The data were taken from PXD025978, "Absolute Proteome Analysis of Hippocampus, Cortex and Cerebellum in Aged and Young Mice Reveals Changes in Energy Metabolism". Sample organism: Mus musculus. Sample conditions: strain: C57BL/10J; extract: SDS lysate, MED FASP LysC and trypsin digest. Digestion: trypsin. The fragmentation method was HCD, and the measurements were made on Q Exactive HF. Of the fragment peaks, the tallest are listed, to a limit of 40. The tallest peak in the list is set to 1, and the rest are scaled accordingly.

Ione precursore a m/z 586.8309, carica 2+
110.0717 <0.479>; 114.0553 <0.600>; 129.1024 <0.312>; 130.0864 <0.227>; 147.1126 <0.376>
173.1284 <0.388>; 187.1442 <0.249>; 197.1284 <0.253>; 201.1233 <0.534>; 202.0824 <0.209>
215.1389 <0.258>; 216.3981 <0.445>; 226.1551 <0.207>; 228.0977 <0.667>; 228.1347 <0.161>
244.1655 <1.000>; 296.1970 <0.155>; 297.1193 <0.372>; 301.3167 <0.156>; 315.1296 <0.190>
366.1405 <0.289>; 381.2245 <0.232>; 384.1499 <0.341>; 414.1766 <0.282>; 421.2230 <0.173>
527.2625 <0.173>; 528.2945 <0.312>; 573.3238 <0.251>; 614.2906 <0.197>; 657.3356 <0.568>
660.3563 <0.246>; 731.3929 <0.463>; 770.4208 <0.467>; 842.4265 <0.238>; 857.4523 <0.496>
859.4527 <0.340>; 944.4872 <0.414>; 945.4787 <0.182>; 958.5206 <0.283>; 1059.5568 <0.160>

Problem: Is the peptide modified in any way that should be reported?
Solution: No, none to report.

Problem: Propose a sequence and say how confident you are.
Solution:
- ITVQASPTLDK, probability 99%

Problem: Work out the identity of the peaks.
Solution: 129.1024 [y(1)-H2O] | 130.0864 [y(1)-NH3] | 147.1126 [y(1)] | 187.1442 [a(2)] | 197.1284 [b(2)-H2O] | 215.1389 [b(2)] | 296.1970 [b(3)-H2O] | 421.2230 [y(8)-H2O²⁺] | 573.3238 [y(5)] | 660.3563 [y(6)] | 731.3929 [y(7)] | 842.4265 [y(8)-NH3] | 859.4527 [y(8)] | 958.5206 [y(9)]

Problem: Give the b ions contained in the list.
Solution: b2.

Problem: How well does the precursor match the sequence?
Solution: The deviation from the calculated m/z of 586.8297 is +2.0 ppm.

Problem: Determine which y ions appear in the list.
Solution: y1, y5, y6, y7, y8 and y9.